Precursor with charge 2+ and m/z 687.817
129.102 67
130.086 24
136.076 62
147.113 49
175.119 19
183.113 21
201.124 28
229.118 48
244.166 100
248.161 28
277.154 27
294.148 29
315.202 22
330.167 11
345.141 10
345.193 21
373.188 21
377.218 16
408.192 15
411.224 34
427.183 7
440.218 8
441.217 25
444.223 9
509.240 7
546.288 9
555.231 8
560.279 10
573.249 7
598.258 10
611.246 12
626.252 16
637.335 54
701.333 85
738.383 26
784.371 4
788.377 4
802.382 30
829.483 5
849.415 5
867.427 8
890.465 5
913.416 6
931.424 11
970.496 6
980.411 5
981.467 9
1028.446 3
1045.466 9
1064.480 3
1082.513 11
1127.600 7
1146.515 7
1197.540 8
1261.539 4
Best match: LDTNETPYFM(ox)K
Confidence: 99%
Chemical formula: C61H91N13O21S | Calculated monoisotopic mass: 1373.6173 Da | Matched intensity: 63% | Bonds covered: 9 of 10 | Protein's organism: Homo sapiens | Order not fixed by the main ion series: P7-Y8
Annotated peaks:
147.113: y1
294.148: y2
441.217: y3
701.333: y5
802.382: y6
931.424: y7
1045.466: y8
1146.515: y9
1261.539: y10
229.118: b2
330.167: b3
573.249: b5
129.102: y1-H2O
130.086: y1-NH3
377.218: y3-CH4SO
637.335: y5-CH4SO
738.383: y6-CH4SO
784.371: y6-H2O
867.427: y7-CH4SO
913.416: y7-H2O
981.467: y8-CH4SO
1028.446: y8-NH3
1082.513: y9-CH4SO
1197.540: y10-CH4SO
427.183: b4-NH3
201.124: a2
345.141: internal TNE
408.192: internal PYF
509.240: internal TPYF
555.231: internal PYFM(ox)
136.076: Y immonium

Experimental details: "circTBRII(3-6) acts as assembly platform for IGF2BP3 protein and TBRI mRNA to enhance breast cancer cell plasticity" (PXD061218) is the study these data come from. The material is from Homo sapiens. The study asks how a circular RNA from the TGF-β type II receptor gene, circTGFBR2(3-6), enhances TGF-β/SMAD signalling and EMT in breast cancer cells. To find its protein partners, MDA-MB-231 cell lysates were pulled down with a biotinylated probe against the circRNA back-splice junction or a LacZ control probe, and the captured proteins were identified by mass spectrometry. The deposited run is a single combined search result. Conditions of this sample: strain: MDA-MB-231; material: cell lysate; extract: RNA pull-down with biotinylated antisense probe, on-bead tryptic digest. Protease: trypsin. Mass spectrometer: Orbitrap Exploris 480. Fragmentation method: HCD.